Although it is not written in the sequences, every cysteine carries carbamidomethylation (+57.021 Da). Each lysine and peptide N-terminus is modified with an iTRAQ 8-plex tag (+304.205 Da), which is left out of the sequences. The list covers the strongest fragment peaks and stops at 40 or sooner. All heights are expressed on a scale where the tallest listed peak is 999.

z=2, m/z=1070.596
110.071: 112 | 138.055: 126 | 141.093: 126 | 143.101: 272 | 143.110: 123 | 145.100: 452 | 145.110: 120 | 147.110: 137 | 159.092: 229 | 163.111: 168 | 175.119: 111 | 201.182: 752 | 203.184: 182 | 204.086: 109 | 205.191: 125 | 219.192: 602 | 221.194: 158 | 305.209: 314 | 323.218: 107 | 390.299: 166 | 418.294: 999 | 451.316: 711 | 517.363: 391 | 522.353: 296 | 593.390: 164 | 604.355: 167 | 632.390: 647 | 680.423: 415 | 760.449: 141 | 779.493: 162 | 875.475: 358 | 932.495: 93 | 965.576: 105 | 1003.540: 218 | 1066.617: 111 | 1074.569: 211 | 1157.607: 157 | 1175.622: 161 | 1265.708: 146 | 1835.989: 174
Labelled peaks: 159.092 = Imm-W; 305.209 = tag ion; 390.299 = a1; 418.294 = b1; 451.316 = y1; 517.363 = b2; 522.353 = y2; 593.390 = y3; 632.390 = b3; 680.423 = y4; 760.449 = b4; 779.493 = y5; 875.475 = b5; 932.495 = b6; 965.576 = y6; 1003.540 = b7; 1066.617 = y7; 1074.569 = b8; 1157.607 = b9-H2O; 1175.622 = b9; 1265.708 = y10
Top hit: LVDQDGAATWVSAAK
Match confidence: 99%
Alternatives: nothing close
Chemical formula: C81[13C]14H154N24[15N]2O29 | Theoretical neutral mass: 2139.1785 Da | Intensity explained: 60% | Bond coverage: 14 of 14 | Protein match: Uncharacterized protein (C7M84_016668, A0A3R7Q0E5) | Protein positions: 26-40 | Observed mass: 2139.177 Da | Order not fixed by the main ion series: none

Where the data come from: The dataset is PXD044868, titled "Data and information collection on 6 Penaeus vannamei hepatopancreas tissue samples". In terms of species, the sample is from Penaeus vannamei. The sample: material: hepatopancreas; treatment: white spot syndrome virus infection; time: 12 h post infection. Protein cleavage by trypsin. Instrument | Q Exactive HF.